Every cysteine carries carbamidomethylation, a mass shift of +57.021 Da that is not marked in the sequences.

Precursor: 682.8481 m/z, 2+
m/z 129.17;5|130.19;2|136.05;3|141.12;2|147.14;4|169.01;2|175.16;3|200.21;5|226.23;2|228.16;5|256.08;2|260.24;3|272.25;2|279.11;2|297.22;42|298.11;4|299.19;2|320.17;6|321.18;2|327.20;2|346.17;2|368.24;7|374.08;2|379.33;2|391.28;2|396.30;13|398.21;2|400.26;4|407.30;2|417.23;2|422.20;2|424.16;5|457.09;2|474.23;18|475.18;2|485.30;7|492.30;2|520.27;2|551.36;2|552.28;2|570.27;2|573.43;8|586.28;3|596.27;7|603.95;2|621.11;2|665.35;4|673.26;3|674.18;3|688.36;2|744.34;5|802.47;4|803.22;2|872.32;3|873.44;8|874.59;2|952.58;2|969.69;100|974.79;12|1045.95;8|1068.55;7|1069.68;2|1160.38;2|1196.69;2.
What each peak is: [(969.69, "y9"), (297.22, "b3"), (396.30, "b4"), (368.24, "a4"), (1068.55, "y10"), (485.30, "y9++"), (744.34, "y7"), (400.26, "y3"), (586.28, "y5"), (673.26, "y6"), (175.16, "y1"), (379.33, "b4-NH3"), (169.01, "b2"), (1069.68, "y10 13C"), (272.25, "y2"), (141.12, "a2")]
Putative peptide: PAQVPQASGEQPR (prob. 0.99)
PTMs: none | Theoretical neutral mass: 1363.6844 Da | Precursor mass error: -2.0 ppm | Explained intensity: 54% | Bond coverage: 9 of 12 | Protein match: Mitogen-activated protein kinase-binding protein 1 (MAPKBP1, O60336) | Taxon: Homo sapiens | Observed mass: 1363.682 Da

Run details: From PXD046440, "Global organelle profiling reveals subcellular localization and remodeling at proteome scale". The study's record names Homo sapiens and Human coronavirus OC43. Recorded for this sample: strain: HEK293; material: cells. The proteins were cleaved with trypsin. Acquisition details: instrument Orbitrap Fusion Lumos, fragmentation HCD. Fragments were measured at unit resolution, so match them within 0.5 m/z.